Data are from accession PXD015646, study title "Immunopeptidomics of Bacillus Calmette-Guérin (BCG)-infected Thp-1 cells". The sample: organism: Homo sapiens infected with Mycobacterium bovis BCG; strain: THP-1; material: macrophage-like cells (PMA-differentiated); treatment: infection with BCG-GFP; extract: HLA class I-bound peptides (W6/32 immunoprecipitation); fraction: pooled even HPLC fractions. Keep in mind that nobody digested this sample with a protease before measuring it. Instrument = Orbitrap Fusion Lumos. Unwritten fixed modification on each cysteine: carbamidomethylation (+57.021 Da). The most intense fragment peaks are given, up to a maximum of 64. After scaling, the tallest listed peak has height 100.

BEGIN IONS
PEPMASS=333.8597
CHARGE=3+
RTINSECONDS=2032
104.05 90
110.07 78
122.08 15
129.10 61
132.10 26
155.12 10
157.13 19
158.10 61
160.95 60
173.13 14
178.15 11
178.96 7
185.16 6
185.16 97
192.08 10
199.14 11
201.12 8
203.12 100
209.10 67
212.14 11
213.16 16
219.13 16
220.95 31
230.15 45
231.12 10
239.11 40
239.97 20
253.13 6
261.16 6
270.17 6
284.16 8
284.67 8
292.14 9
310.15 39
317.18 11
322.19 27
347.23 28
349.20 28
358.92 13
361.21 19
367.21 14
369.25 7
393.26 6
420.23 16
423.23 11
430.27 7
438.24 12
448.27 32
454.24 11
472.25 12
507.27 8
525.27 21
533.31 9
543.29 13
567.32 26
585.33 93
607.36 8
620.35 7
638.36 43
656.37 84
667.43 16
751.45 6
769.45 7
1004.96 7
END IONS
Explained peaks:
- 132.10: y1
- 219.13: y2
- 347.23: y3
- 448.27: y4
- 585.33: y5
- 656.37: y6
- 769.45: y7
- 231.12: b2
- 201.12: y2-H2O
- 430.27: y4-H2O
- 567.32: y5-H2O
- 284.16: y5-H2O^2+
- 638.36: y6-H2O
- 751.45: y7-H2O
- 203.12: a2
- 185.16: internal VI-CO
- 209.10: internal AH
- 212.14: internal TK-H2O
- 213.16: internal VI
- 230.15: internal TK
- 239.11: internal HT
- 292.14: internal AHT-H2O
- 310.15: internal AHT
- 317.18: internal TKS
- 322.19: internal IAH
- 349.20: internal HTK-H2O
- 367.21: internal HTK
- 423.23: internal IAHT
- 438.24: internal AHTK
- 454.24: internal HTKS
- 104.05: imm. M
- 110.07: imm. H
Suggested sequence: MVIAHTKSL [99%]
Formula: C44H78N12O12S | Cleavages seen: 7 of 8 | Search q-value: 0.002 | Protein: Beta-glucuronidase (GUSB, P08236) | Residues: 465-473 | Precursor neutral mass: 998.557 Da